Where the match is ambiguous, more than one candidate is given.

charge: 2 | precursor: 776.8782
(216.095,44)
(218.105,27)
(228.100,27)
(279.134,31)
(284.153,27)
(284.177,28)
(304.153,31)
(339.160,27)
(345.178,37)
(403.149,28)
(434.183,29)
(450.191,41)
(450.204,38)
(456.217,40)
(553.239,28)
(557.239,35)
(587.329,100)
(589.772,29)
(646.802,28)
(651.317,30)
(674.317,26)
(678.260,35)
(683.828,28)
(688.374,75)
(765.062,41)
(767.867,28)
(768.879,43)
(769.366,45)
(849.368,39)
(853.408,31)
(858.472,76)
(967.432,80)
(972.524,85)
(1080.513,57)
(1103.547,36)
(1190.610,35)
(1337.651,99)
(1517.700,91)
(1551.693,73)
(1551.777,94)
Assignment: TNFSMNGLTGNQIR, 99%
Molecular formula: C64H105N21O22S | Error: -2.9 ppm | Matched intensity: 36% | Bonds covered: 7 of 13 | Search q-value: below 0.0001 | Organism: Flavobacterium johnsoniae | Residues the ladder does not order: T1-N2, G7-L8, G10-R14
Fragment assignments: b2 216.095 | b4 450.204 | y5 587.329 | b6-NH3 678.260 | y6 688.374 | precursor-H2O++ 767.867 | y8 858.472 | y9 972.524 | y10 1103.547 | y11 1190.610 | y12 1337.651

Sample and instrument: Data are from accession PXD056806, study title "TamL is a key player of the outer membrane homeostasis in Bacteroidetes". Organism: Flavobacterium johnsoniae. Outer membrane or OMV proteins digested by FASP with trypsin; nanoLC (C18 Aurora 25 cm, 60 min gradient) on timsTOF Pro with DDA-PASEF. Sample conditions: medium: CYE medium. Protein cleavage by trypsin. Source instrument: timsTOF Pro.